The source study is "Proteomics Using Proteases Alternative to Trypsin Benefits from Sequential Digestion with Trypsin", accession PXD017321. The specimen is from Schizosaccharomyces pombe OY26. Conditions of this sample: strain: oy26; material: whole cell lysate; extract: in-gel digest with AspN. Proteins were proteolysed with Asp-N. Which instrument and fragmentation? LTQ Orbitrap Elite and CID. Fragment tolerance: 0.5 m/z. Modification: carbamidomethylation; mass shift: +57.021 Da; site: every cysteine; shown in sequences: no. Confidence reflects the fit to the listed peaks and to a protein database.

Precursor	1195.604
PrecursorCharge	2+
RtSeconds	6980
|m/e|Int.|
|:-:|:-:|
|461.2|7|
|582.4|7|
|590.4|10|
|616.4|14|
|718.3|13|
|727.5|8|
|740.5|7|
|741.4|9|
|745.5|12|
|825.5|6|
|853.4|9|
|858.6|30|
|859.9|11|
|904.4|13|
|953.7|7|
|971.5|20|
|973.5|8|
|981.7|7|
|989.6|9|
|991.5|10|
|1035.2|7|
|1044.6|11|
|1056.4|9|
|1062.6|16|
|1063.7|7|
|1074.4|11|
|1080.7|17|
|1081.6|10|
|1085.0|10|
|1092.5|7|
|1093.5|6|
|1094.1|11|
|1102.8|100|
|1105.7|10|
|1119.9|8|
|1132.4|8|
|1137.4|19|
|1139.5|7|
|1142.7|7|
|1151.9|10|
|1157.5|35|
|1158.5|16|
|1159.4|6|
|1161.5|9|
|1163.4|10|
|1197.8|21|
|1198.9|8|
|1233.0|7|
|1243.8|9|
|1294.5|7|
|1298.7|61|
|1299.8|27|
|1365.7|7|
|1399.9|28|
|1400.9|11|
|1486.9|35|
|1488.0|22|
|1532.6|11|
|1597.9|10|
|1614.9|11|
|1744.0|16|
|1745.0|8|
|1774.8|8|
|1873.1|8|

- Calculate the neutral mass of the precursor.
  2389.193 Da, obtained as 2 × (m/z − 1.00728).

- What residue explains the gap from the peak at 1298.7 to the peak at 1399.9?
  The observed gap, 101.2, agrees with the residue mass of threonine (T), 101.0.

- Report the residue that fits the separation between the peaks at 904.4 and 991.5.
  The spacing comes out at 87.1. That corresponds to serine (S), residue mass 87.0.

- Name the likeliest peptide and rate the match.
  DAPSFEEQSTTPEILETGIKVV (prob. 99%)

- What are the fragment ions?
  1102.8 (y20^2) | 1298.7 (y12) | 1486.9 (y14) | 858.6 (y8) | 1399.9 (y13) | 1299.8 (y12 isotope) | 1488.0 (y14 isotope) | 1197.8 (y11) | 971.5 (y9) | 1744.0 (y16) | 616.4 (y6) | 904.4 (b8) | 745.5 (y7) | 1532.6 (b14) | 1074.4 (b10-H2O) | 1614.9 (y15) | 1400.9 (y13 isotope) | 991.5 (b9) | 1597.9 (y15-NH3) | 590.4 (y11-H2O^2) | 1774.8 (b16) | 1745.0 (y16 isotope) | 727.5 (y7-H2O) | 973.5 (b9-H2O) | 1873.1 (y17) | 1198.9 (y11 isotope) | 953.7 (y9-H2O) | 1092.5 (b10)

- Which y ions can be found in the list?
  y6, y7, y8, y9, y11, y12, y13, y14, y15, y16, y17 and y20.